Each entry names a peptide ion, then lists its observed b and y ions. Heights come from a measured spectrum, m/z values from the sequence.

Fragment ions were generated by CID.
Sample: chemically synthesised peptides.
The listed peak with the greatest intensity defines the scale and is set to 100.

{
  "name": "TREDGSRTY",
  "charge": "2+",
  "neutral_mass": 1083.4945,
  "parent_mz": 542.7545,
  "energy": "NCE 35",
  "moz": [182.08, 258.16, 283.13, 387.20, 401.69, 439.23, 452.22, 492.23, 502.23, 526.26, 559.25, 583.28, 646.28, 698.31, 827.35],
  "I": [9, 5, 8, 5, 32, 12, 17, 6, 100, 21, 6, 98, 6, 9, 20],
  "annotation": ["y1", "b2", "y2", "b3", "b7^2+", "y3", "b8^2+", "y8^2+", "b4", "y4", "b5", "y5", "b6", "y6", "y7"]
}

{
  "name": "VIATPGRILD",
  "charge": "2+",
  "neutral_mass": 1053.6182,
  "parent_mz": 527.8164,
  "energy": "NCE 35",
  "moz": [213.16, 247.13, 284.20, 335.70, 360.21, 385.24, 386.22, 404.76, 421.74, 461.30, 478.28, 482.30, 516.31, 573.34, 670.39, 695.42, 771.44, 808.50, 842.47, 921.59],
  "I": [24, 3, 14, 11, 2, 50, 11, 4, 7, 30, 5, 4, 5, 2, 100, 4, 27, 8, 82, 2],
  "annotation": ["b2", "y2", "b3", "y6^2+", "y3", "b4", "y7^2+", "b8^2+", "y8^2+", "b9^2+", "y9^2+", "b5", "y4", "y5", "y6", "b7", "y7", "b8", "y8", "b9"]
}

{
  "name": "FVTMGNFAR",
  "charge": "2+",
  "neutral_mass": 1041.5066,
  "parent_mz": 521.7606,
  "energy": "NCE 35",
  "moz": [175.12, 246.16, 247.14, 348.19, 393.22, 398.69, 448.23, 479.23, 507.27, 536.25, 564.29, 695.33, 796.38, 797.37, 868.40, 895.45],
  "I": [5, 7, 24, 11, 4, 1, 2, 7, 5, 1, 27, 15, 100, 32, 4, 3],
  "annotation": ["y1", "y2", "b2", "b3", "y3", "y7^2+", "y8^2+", "b4", "y4", "b5", "y5", "y6", "y7", "b7", "b8", "y8"]
}

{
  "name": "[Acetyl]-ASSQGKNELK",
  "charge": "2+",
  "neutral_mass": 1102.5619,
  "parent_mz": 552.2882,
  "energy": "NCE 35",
  "moz": [201.09, 260.20, 288.12, 301.15, 316.19, 344.70, 358.17, 389.24, 408.73, 416.18, 422.69, 452.25, 473.20, 479.24, 495.76, 503.28, 601.29, 631.38, 688.40, 715.34, 816.46, 844.38, 903.49, 957.46, 990.52],
  "I": [7, 60, 5, 1, 1, 1, 3, 4, 6, 5, 6, 37, 16, 9, 94, 24, 3, 11, 71, 11, 15, 100, 9, 15, 3],
  "annotation": ["b2", "y2", "b3", "b6^2+", "y5^2+", "y6^2+", "b7^2+", "y3", "y7^2+", "b4", "b8^2+", "y8^2+", "b5", "b9^2+", "y9^2+", "y4", "b6", "y5", "y6", "b7", "y7", "b8", "y8", "b9", "y9"]
}

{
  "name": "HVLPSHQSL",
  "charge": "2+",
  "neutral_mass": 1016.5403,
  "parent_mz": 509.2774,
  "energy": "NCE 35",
  "moz": [219.13, 237.13, 336.18, 347.19, 350.22, 391.21, 400.21, 443.73, 484.25, 534.30, 571.28, 668.34, 671.36, 781.42, 799.42, 880.49],
  "I": [2, 52, 8, 7, 15, 3, 100, 65, 4, 2, 1, 35, 21, 75, 2, 9],
  "annotation": ["y2", "b2", "b6^2+", "y3", "b3", "y7^2+", "b7^2+", "b8^2+", "y4", "b5", "y5", "y6", "b6", "y7", "b7", "y8"]
}

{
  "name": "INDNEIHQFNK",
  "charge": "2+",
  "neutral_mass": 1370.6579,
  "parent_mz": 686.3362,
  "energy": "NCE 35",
  "moz": [228.13, 261.16, 343.16, 393.72, 408.22, 457.20, 458.24, 482.73, 515.26, 536.28, 556.26, 572.77, 586.25, 613.28, 629.79, 673.34, 699.33, 786.43, 836.39, 915.47, 964.45, 1029.51, 1111.52, 1144.54, 1225.56, 1258.58],
  "I": [12, 15, 9, 5, 26, 5, 4, 11, 20, 39, 18, 100, 46, 17, 29, 82, 10, 46, 33, 27, 22, 33, 26, 70, 25, 1],
  "annotation": ["b2", "y2", "b3", "y6^2+", "y3", "b4", "y7^2+", "b8^2+", "y8^2+", "y4", "b9^2+", "y9^2+", "b5", "b10^2+", "y10^2+", "y5", "b6", "y6", "b7", "y7", "b8", "y8", "b9", "y9", "b10", "y10"]
}

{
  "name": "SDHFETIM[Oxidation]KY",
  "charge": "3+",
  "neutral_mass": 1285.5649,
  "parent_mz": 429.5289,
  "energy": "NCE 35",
  "moz": [182.08, 203.07, 229.11, 244.10, 285.65, 308.62, 310.18, 336.18, 340.13, 359.15, 400.70, 415.69, 457.21, 474.23, 487.19, 489.21, 542.76, 553.25, 570.30, 600.27, 616.24, 671.34, 717.28, 977.40],
  "I": [17, 3, 4, 1, 13, 15, 6, 24, 3, 17, 2, 26, 100, 2, 3, 2, 8, 13, 22, 3, 16, 10, 17, 2],
  "annotation": ["y1", "b2", "y3^2+", "b4^2+", "y4^2+", "b5^2+", "y2", "y5^2+", "b3", "b6^2+", "y6^2+", "b7^2+", "y3", "y7^2+", "b4", "b8^2+", "y8^2+", "b9^2+", "y4", "y9^2+", "b5", "y5", "b6", "b8"]
}

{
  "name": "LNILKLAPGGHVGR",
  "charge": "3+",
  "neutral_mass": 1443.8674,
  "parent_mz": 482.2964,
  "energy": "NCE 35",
  "moz": [175.12, 228.13, 232.14, 234.64, 263.15, 291.70, 331.21, 340.19, 341.22, 375.70, 383.76, 432.29, 454.30, 460.80, 468.27, 489.31, 496.29, 525.29, 552.84, 557.84, 582.40, 607.37, 609.38, 635.89, 666.40, 679.36, 695.48, 750.40, 766.52, 863.57],
  "I": [1, 6, 3, 2, 2, 4, 5, 100, 4, 32, 5, 29, 3, 2, 6, 4, 1, 4, 37, 3, 19, 2, 27, 2, 10, 32, 10, 6, 14, 6],
  "annotation": ["y1", "b2", "y2", "y4^2+", "y5^2+", "b5^2+", "y3", "y7^2+", "b3", "y8^2+", "b7^2+", "b8^2+", "b4", "b9^2+", "y4", "b10^2+", "y10^2+", "y5", "y11^2+", "b11^2+", "b5", "b12^2+", "y12^2+", "b13^2+", "y13^2+", "y7", "b6", "y8", "b7", "b8"]
}

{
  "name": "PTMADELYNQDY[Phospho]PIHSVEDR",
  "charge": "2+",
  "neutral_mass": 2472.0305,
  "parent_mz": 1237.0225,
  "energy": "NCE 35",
  "moz": [516.21, 518.26, 605.29, 645.25, 742.35, 758.34, 921.40, 934.88, 952.48, 978.40, 979.42, 1035.45, 1036.93, 1072.45, 1137.97, 1163.50, 1188.50, 1195.51, 1278.53, 1310.54, 1521.56, 1552.64, 1715.71, 1731.70, 1828.79, 1868.76, 1957.83],
  "I": [4, 1, 6, 1, 7, 2, 3, 3, 23, 2, 3, 1, 3, 3, 4, 2, 100, 21, 9, 4, 3, 8, 5, 3, 2, 3, 1],
  "annotation": ["b5", "y4", "y5", "b6", "y6", "b7", "b8", "b15^2+", "y8", "b16^2+", "y15^2+", "b9", "y16^2+", "y17^2+", "y18^2+", "b10", "y19^2+", "y9", "b11", "y10", "b12", "y12", "y13", "b14", "y14", "b15", "y15"]
}

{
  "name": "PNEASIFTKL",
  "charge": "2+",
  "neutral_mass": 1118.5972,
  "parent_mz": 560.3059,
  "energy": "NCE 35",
  "moz": [212.10, 260.20, 341.15, 354.72, 361.24, 390.24, 412.18, 454.76, 494.76, 499.21, 508.31, 511.78, 612.30, 621.40, 708.43, 759.37, 779.47, 860.41, 908.51, 988.51, 1022.55],
  "I": [60, 39, 56, 1, 36, 7, 71, 4, 43, 18, 100, 4, 33, 34, 88, 23, 83, 31, 94, 22, 49],
  "annotation": ["b2", "y2", "b3", "y6^2+", "y3", "y7^2+", "b4", "y8^2+", "b9^2+", "b5", "y4", "y9^2+", "b6", "y5", "y6", "b7", "y7", "b8", "y8", "b9", "y9"]
}

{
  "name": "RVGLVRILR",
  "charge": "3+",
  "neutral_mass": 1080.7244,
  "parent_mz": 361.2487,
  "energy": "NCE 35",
  "moz": [128.59, 175.12, 201.15, 256.18, 279.20, 288.20, 313.20, 328.73, 341.23, 397.77, 401.29, 413.78, 426.28, 454.31, 463.32, 525.35],
  "I": [3, 51, 5, 3, 3, 41, 24, 5, 73, 43, 65, 68, 84, 86, 100, 19],
  "annotation": ["b2^2+", "y1", "y3^2+", "b2", "y4^2+", "y2", "b3", "y5^2+", "b6^2+", "b7^2+", "y3", "y7^2+", "b4", "b8^2+", "y8^2+", "b5"]
}